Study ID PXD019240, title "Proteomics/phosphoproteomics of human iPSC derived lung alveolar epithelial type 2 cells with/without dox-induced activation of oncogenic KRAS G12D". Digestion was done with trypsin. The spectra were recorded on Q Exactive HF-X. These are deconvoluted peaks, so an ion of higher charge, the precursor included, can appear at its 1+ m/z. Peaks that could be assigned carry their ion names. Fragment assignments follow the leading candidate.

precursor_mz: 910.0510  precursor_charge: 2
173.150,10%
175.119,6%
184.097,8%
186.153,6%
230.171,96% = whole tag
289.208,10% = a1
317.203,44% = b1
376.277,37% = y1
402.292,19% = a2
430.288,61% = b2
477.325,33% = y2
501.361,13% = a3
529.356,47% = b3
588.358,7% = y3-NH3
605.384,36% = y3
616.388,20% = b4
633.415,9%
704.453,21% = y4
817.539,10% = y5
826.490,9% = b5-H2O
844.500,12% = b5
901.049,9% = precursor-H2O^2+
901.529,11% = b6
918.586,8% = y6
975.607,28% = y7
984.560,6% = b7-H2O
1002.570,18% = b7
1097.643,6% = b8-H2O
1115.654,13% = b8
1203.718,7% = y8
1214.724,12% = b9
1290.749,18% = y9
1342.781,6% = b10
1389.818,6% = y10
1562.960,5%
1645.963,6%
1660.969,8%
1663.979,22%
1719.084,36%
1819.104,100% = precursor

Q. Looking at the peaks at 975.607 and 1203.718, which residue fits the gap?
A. Observed 228.111, residue mass 228.111, matched to lysine (K) with succinylation.

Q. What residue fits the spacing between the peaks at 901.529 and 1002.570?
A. A gap of 101.041 fits threonine (T), residue mass 101.048.

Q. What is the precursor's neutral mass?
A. That works out to 1818.087 Da: (m/z − 1.00728) × 2.

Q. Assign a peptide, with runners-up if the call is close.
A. (+229.16)-SLVSK(+100.02)GTLVQTK(+229.16)
Probability correct: 90%

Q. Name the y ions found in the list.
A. y1, y2, y3, y4, y5, y6, y7, y8, y9 and y10.

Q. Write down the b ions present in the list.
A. b1, b2, b3, b4, b5, b6, b7, b8, b9 and b10.

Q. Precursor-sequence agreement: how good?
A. The calculated m/z is 910.0507, so the error is +0.4 ppm.

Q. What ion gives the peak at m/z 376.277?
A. The peak at m/z 376.277 is assigned to y1, which represents the last residue (K), charge 1+.